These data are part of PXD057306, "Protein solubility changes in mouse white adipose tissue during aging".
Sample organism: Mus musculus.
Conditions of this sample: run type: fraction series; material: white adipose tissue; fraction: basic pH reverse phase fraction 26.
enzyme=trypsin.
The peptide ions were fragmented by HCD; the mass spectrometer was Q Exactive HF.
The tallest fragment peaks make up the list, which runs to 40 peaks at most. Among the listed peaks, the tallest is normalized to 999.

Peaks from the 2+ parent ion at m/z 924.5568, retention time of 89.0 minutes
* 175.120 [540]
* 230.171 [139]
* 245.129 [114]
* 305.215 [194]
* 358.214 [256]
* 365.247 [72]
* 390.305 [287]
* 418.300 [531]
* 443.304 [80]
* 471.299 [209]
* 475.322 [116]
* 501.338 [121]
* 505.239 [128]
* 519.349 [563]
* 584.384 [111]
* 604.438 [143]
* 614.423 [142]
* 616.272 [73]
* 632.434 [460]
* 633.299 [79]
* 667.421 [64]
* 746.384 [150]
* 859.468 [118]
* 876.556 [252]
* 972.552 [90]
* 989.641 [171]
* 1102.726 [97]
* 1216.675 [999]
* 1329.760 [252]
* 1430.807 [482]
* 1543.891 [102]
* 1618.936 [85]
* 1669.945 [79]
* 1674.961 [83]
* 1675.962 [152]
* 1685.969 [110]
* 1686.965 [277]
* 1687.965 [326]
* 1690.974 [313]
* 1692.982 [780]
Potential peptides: {"(+304.21)-LTLPFLLLQGSADR": 0.99}
Modifications: a TMTpro tag on the N-terminus
Chemical formula: C79[13C]7H143N19[15N]2O23
Error: +8.1 ppm
Cleavages seen: 9 of 13
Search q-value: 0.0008
Neutral mass: 1847.099 Da
Labelled peaks: y1 = 175.120, int(PF) = 245.129, cleaved tag = 305.215, int(LPF) = 358.214, a1 = 390.305, b1 = 418.300, int(LPFL) = 471.299, b2-H2O = 501.338, y5 = 505.239, b2 = 519.349, int(PFLLL) = 584.384, a3 = 604.438, b3-H2O = 614.423, y6-NH3 = 616.272, b3 = 632.434, y6 = 633.299, y7 = 746.384, y8 = 859.468, b5 = 876.556, y9 = 972.552, b6 = 989.641, b7 = 1102.726, y11 = 1216.675, y12 = 1329.760, y13 = 1430.807